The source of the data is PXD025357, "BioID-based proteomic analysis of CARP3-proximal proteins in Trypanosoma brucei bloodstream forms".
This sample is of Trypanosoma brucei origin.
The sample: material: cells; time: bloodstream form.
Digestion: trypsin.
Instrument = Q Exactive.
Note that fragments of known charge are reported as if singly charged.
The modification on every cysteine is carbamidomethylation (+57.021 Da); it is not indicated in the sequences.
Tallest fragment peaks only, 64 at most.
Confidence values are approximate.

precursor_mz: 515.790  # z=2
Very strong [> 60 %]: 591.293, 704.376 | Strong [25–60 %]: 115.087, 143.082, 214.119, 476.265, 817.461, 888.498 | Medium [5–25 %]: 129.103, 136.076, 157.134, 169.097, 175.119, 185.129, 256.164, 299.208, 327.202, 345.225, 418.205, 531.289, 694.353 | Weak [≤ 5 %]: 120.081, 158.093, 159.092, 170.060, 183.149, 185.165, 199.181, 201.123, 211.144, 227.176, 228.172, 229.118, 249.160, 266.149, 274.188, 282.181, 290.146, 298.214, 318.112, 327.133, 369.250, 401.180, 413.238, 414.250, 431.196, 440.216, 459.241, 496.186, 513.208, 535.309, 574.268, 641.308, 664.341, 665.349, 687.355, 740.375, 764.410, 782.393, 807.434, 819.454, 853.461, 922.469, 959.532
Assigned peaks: 175.119 (y1) | 274.188 (y2) | 345.225 (y3) | 476.265 (y4) | 591.293 (y5) | 704.376 (y6) | 817.461 (y7) | 888.498 (y8) | 959.532 (y9) | 143.082 (b2) | 214.119 (b3) | 327.202 (b4) | 158.093 (y1-NH3) | 459.241 (y4-NH3) | 574.268 (y5-NH3) | 687.355 (y6-NH3) | 115.087 (a2) | 299.208 (a4) | 157.134 (int. AL-CO) | 185.129 (int. AL) | 199.181 (int. LL-CO) | 201.123 (int. LD-CO) | 227.176 (int. LL) | 229.118 (int. LD) | 256.164 (int. AAL) | 298.214 (int. ALL) | 318.112 (int. DMA) | 369.250 (int. AALL) | 413.238 (int. ALLD) | 431.196 (int. LDMA)
Proposed peptide: AAALLDMAVR
Probability correct: 0.99
Share of listed intensity explained: 77% | Backbone bonds with an ion: 9 of 9 | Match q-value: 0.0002 | Source protein: Soluble N-ethylmaleimide sensitive factor (NSF) attachment protein, putative (TB927.1.3110, Q4GYR2) | Location: 84-93 | Measured neutral mass: 1029.565 Da | Order not fixed by the main ion series: none